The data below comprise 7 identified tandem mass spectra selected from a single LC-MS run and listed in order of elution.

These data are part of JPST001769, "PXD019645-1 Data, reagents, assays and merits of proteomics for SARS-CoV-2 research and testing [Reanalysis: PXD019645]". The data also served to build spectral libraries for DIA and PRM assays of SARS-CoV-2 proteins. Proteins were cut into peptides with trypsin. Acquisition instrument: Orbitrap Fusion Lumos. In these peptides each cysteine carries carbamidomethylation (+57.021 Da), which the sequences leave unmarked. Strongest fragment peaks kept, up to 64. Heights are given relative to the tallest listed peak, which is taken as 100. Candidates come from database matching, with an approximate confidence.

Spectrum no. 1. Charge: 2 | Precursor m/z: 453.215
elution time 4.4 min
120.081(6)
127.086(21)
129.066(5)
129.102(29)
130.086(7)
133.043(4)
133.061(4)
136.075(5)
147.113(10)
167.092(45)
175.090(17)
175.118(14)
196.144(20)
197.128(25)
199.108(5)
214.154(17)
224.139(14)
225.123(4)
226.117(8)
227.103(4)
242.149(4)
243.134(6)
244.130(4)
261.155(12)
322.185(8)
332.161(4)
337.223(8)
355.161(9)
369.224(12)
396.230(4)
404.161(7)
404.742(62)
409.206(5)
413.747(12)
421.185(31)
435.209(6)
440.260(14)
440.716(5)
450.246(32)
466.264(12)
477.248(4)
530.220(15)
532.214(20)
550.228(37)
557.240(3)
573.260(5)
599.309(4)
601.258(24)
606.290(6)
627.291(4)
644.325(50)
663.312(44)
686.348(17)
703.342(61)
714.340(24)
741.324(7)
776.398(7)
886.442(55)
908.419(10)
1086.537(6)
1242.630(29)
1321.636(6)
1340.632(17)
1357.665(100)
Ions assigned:
703.342	y6
129.102	y1-H2O
175.090	a2
147.113	y1
130.086	y1-NH3
606.290	y5
332.161	y3-NH3
477.248	y4
557.240	b5
ID: AMPEQMAK
Match confidence: fairly high, 90%
Order not fixed by the main ion series: A1-M2, M6-A7

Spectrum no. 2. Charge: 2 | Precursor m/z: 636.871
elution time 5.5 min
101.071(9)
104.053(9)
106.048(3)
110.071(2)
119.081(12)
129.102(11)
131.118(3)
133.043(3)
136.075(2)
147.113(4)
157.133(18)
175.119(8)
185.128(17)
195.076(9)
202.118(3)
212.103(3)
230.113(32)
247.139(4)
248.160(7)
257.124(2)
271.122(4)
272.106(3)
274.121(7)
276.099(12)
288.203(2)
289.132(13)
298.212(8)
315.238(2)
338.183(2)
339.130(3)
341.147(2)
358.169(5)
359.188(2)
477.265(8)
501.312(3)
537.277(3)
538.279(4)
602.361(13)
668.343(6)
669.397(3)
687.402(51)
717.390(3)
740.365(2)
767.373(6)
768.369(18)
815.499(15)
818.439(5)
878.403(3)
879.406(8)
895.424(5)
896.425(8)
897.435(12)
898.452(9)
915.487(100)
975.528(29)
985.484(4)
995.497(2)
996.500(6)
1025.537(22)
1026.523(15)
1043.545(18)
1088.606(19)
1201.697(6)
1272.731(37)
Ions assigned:
687.402	y6
1272.731	parent
975.528	y8
1088.606	y9
157.133	a2
185.128	b2
815.499	y7
129.102	y1-H2O
101.071	imm Q
477.265	y4
298.212	b3
248.160	y2
1201.697	y10
147.113	y1
669.397	y6-H2O
133.043	imm C(cam)
359.188	y3-NH3
ID: ALLCKPITQTK
Match confidence: high, 99%
Order not fixed by the main ion series: P6-I7, T8-Q9

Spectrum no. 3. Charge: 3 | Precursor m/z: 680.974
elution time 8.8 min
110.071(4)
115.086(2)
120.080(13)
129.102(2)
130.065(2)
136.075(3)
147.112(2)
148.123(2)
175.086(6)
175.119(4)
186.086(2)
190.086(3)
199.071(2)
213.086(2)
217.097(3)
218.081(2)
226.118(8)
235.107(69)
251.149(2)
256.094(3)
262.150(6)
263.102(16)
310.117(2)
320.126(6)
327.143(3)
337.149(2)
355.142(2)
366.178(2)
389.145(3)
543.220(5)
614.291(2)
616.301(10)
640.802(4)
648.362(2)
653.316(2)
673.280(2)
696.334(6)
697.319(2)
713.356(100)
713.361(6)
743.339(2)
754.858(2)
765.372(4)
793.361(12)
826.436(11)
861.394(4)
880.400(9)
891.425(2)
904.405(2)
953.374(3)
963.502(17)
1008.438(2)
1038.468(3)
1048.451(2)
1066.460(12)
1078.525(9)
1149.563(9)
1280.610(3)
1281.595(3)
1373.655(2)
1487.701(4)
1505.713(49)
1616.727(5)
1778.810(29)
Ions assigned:
713.356	y6
235.107	a2
1505.713	y13
1778.810	y16
963.502	y8
263.102	b2
120.080	imm F
826.436	y7
616.301	y5
1078.525	y9
1149.563	y10
226.118	PQ internal
696.334	y6-NH3
262.150	y2
320.126	b3
543.220	PQMAD internal
1616.727	y14-H2O
110.071	imm H
861.394	y15^2+
175.119	y1
1487.701	y13-H2O
640.802	y11^2+
1280.610	y11
389.145	b4-H2O
251.149	HL internal
366.178	DHL internal
ID: DFGSEPQMADHLPPQESR
Match confidence: high, 99%
Order not fixed by the main ion series: D1-F2, S4-E5, P6-Q7, P14-E16

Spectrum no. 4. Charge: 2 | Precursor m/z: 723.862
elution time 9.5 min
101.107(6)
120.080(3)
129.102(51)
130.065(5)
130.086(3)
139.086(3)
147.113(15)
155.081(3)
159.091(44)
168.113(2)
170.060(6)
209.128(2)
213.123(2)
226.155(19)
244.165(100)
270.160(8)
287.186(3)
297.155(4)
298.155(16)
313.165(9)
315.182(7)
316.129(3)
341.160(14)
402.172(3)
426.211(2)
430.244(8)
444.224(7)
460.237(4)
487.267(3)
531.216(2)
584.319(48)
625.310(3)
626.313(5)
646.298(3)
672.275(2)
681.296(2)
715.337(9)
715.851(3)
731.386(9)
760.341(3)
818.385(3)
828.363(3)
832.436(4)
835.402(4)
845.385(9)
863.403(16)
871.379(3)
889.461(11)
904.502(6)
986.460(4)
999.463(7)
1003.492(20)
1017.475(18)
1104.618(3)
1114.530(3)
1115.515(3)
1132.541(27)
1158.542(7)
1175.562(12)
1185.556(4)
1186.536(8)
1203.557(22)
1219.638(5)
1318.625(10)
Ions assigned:
244.165	y2
129.102	y1-H2O
584.319	y5
159.091	imm W
1132.541	y10
1203.557	b10
1003.492	y9
226.155	y2-H2O
1017.475	b9
298.155	b2-NH3
863.403	b7
147.113	y1
341.160	PGW internal
1175.562	a10
889.461	y8
1318.625	y11
731.386	y6
845.385	b7-H2O
430.244	y3
1186.536	b10-NH3
999.463	b9-H2O
315.182	b2
444.224	b3
101.107	a1
832.436	y7
1185.556	b10-H2O
316.129	WE internal
130.086	y1-NH3
155.081	PG internal
1114.530	y10-H2O
487.267	y4
120.080	imm F
287.186	a2
1115.515	y10-NH3
426.211	b3-H2O
ID: KWENGTFPGWPK
Match confidence: high, 99%
Order not fixed by the main ion series: none

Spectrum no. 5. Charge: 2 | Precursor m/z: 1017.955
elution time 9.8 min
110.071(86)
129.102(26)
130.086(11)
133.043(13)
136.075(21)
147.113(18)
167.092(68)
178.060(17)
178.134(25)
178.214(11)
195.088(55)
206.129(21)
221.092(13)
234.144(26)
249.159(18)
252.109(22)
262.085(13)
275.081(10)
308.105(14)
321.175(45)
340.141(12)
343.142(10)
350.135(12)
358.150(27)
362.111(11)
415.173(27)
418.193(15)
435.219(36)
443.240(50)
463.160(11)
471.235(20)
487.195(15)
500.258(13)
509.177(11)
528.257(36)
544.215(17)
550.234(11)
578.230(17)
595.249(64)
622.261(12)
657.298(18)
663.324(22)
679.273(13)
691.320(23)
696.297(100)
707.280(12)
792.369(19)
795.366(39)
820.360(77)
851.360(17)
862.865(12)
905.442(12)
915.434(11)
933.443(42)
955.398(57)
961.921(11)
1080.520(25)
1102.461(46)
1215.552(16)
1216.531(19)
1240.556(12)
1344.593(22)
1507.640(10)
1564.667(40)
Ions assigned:
696.297	y6
110.071	imm H
820.360	b7
167.092	GH-CO internal
595.249	y5
955.398	y8
195.088	GH internal
443.240	a4
1102.461	y9
321.175	y3
933.443	b8
1564.667	y13
795.366	y7
528.257	b5
435.219	y4
358.150	YGH internal
415.173	YGHG internal
234.144	y2
129.102	y1-H2O
1080.520	b9
691.320	b6
252.109	GHG internal
1344.593	y11
663.324	a6
136.075	imm Y
471.235	b4
792.369	a7
147.113	y1
249.159	a2
851.360	y14^2+
578.230	y5-NH3
1215.552	y10
418.193	y4-NH3
487.195	HGYE internal
308.105	FC internal
221.092	YG internal
133.043	imm C(cam)
262.085	TC internal
679.273	y6-NH3
500.258	a5
350.135	GYE internal
1240.556	b10
550.234	EIFC internal
362.111	CNS internal
130.086	y1-NH3
463.160	TCNS internal
915.434	b8-H2O
1507.640	y12
275.081	CN internal
ID: LYGHGYEIFCVTCNSSK
Match confidence: high, 99%
Order not fixed by the main ion series: L1-G3

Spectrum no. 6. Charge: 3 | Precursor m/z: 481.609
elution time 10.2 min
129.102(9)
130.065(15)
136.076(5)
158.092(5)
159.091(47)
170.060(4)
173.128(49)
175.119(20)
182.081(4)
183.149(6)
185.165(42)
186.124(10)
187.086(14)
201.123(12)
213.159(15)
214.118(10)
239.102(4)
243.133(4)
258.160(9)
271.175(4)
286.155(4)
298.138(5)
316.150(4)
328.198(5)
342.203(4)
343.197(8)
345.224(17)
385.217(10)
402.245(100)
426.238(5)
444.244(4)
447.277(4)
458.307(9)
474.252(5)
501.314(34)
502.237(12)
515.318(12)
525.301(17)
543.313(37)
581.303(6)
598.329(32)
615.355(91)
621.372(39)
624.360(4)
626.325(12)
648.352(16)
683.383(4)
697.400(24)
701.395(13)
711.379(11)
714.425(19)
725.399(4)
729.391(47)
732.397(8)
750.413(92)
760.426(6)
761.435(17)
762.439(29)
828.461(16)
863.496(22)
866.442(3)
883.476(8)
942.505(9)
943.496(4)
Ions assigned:
402.245	y4
615.355	y6
173.128	TV-CO internal
729.391	b6
159.091	imm W
543.313	b5
501.314	y5
598.329	y6-NH3
697.400	y7-NH3
175.119	y1
714.425	y7
345.224	y3
525.301	b5-H2O
828.461	b7
701.395	a6
515.318	a5
201.123	TV internal
711.379	b6-H2O
385.217	y4-NH3
214.118	VN internal
186.124	VN-CO internal
942.505	b8
258.160	VW-CO internal
343.197	b3
883.476	y8-NH3
298.138	VDT-H2O internal
328.198	y3-NH3
158.092	y1-NH3
426.238	b4-H2O
271.175	y2-NH3
316.150	VDT internal
444.244	b4
286.155	VW internal
ID: KVDTVWVNVGGLR
Match confidence: high, 99%
Order not fixed by the main ion series: K1-D3, G11-L12

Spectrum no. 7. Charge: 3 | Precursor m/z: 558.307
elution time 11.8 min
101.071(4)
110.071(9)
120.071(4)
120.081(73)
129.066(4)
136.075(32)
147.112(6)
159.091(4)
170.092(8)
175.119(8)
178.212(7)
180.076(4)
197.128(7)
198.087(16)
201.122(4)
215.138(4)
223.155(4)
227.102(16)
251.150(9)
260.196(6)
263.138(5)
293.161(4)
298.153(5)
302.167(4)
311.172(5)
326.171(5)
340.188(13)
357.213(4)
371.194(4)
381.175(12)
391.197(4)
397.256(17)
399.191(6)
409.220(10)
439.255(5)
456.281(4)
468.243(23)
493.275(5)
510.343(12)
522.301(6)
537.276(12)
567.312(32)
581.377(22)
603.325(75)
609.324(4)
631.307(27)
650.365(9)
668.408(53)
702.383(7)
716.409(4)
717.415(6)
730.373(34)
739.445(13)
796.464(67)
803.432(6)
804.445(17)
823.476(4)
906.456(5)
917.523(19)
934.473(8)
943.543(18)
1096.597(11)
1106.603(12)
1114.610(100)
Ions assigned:
120.081	imm F
796.464	y8
668.408	y6
730.373	b6
567.312	b5
136.075	imm Y
631.307	PEIQY internal
468.243	PEIQ internal
581.377	y5
943.543	y9
397.256	y3
227.102	PE internal
739.445	y7
340.188	PEI internal
510.343	y4
1106.603	y10
409.220	SALH internal
251.150	LH internal
110.071	imm H
934.473	b8
702.383	a6
197.128	b2
260.196	y2
147.112	y1
439.255	b4
326.171	b3
371.194	EIQ internal
223.155	LH-CO internal
609.324	y11-NH3^2+
101.071	imm Q
129.066	GA internal
ID: VPEIQYFGASALHIK
Match confidence: high, 99%
Order not fixed by the main ion series: V1-P2